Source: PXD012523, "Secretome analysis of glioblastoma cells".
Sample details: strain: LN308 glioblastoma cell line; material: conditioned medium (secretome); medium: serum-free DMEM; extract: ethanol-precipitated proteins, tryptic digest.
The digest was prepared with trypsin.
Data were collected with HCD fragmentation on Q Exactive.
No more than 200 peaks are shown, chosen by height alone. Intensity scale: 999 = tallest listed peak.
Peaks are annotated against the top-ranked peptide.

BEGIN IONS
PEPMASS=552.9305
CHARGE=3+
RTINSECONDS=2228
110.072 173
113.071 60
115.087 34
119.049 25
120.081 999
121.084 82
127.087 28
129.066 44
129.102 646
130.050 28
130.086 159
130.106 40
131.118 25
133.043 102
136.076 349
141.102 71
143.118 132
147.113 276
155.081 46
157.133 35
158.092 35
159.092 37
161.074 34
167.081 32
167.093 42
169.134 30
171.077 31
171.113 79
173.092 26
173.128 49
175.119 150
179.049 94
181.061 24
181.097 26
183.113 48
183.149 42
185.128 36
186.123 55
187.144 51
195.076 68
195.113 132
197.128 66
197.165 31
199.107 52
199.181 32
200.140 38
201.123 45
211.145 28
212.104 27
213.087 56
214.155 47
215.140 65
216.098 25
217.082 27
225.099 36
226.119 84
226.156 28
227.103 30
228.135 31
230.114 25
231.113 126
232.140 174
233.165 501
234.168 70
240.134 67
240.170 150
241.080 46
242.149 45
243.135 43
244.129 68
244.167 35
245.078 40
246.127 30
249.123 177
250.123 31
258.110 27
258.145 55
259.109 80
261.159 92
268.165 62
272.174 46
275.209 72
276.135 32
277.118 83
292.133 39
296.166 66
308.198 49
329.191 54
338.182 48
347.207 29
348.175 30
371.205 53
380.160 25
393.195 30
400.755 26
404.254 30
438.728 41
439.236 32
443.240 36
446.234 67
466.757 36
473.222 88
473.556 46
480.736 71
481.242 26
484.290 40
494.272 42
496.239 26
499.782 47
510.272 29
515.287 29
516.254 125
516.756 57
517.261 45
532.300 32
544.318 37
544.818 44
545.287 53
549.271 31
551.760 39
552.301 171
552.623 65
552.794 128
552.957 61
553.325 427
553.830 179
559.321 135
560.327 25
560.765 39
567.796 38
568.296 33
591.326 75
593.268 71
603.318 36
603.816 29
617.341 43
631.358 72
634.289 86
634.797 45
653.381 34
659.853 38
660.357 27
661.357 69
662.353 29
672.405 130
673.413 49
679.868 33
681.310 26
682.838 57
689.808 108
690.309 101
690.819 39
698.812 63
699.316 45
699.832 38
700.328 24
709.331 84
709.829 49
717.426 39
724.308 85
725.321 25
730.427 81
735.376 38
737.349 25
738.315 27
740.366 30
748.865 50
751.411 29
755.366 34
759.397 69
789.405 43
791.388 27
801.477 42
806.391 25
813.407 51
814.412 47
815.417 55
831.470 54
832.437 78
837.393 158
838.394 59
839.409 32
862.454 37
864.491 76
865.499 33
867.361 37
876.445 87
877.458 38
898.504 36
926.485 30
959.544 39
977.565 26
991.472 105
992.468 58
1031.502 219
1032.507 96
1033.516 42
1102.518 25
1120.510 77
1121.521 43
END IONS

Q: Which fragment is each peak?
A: 147.113 (y1 +K), 275.209 (y2 +K), 404.254 (y3 +E), 532.300 (y4 +Q), 661.357 (y5 +E), 789.405 (y6 +Q), 876.445 (y7 +S), 438.728 (y7++), 991.472 (y8 +D), 496.239 (y8++), 1120.510 (y9 +E), 560.765 (y9++), 634.289 (y10++ +F), 698.812 (y11++ +E), 755.366 (y12++ +I), 261.159 (b2 +FI), 129.102 (y1-H2O), 130.086 (y1-NH3), 515.287 (y4-NH3), 258.145 (y4-NH3++), 1102.518 (y9-H2O), 689.808 (y11-H2O++), 233.165 (a2), 120.081 (F immonium), 121.084 (F immonium isotope), 130.106 (y1-H2O isotope), 234.168 (a2 isotope), 690.309 (y11-H2O++ isotope), 699.316 (y11++ isotope), 992.468 (y8 isotope), 1121.521 (y9 isotope)

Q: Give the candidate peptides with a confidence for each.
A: FIEFEDSQEQEKK (near certain)

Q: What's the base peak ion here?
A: Peak at m/z 120.081, assigned F immonium: the immonium ion of phenylalanine.

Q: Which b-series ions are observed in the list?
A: b2.

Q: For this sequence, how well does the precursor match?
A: The theoretical value, m/z 552.9299, yields a relative error of +1.1 ppm.